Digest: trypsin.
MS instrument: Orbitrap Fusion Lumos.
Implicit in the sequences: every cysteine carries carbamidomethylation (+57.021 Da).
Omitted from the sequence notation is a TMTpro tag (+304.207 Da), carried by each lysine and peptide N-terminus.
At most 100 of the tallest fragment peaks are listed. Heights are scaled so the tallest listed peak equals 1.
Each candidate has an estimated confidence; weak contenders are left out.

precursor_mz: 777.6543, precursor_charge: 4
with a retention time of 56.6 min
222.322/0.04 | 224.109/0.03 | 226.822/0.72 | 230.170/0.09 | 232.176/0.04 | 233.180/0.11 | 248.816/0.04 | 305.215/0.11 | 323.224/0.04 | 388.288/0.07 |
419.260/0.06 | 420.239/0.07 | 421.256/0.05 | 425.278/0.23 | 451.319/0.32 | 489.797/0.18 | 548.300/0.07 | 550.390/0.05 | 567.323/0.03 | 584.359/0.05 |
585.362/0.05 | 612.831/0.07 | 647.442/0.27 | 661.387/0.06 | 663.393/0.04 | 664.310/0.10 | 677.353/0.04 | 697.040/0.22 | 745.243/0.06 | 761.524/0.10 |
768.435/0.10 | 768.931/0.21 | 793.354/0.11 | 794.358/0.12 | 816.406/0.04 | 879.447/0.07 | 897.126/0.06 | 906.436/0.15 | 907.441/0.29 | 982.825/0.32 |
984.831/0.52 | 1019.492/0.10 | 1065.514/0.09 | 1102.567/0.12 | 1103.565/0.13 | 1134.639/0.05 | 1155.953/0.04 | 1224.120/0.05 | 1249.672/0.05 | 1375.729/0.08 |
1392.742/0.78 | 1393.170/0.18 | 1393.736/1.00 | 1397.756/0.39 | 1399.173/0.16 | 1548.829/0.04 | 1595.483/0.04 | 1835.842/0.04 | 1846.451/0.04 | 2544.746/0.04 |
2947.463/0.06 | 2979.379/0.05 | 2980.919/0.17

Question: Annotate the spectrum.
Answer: 451.32 is y1 | 425.28 is y4++ | 489.80 is y5++ | 612.83 is y7++ | 677.35 is y8++ | 697.04 is y12+++ | 1102.57 is y13++ | 1224.12 is y16++ | 816.41 is y16+++ | 897.13 is y18+++ | 419.26 is b1 | 548.30 is b2 | 661.39 is b3 | 1019.49 is b7 | 1065.51 is b14++ | 305.22 is tag ion

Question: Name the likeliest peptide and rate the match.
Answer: NELGEGDSKSEEMDELREK
Confidence: very strong

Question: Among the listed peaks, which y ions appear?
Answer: y1, y4, y5, y7, y8, y12, y13, y16 and y18.

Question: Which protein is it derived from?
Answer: Lon protease 2 (lon2, Q6MGP8), residues 244 to 262.

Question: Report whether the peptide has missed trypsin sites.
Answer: Missed cleavage count: 2; located after K9 and R17.

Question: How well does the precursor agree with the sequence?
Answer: With a calculated m/z of 777.6550, the error comes to -0.9 ppm.